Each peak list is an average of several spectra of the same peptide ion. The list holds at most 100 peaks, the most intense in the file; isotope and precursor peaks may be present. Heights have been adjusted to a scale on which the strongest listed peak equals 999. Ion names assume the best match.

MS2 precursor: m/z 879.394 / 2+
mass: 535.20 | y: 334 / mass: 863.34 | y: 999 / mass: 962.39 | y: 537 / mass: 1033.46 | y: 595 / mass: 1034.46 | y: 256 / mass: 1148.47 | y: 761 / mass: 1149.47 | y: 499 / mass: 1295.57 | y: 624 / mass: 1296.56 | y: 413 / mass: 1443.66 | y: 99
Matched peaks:
- y4, 535.20
- y7, 863.34
- y8, 962.39
- y9, 1033.46
- y9 13C, 1034.46
- y10, 1148.47
- y10 13C, 1149.47
- y11, 1295.57
- y11 13C, 1296.56
Match: EDAFFDAVTNLAC[+57.0215]ER - 90%
Modified residues: carbamidomethylation on C13
Chemical formula: C75H112N20O27S
Calculated mass: 1756.7726 Da
Intensity explained: 98%
Order not shown by the fragments: E1-F4, T9-L11, A12-R15

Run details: Sample: Zea mays. Fragmentation method: HCD. Expect fragment mass errors of up to 0.5 m/z.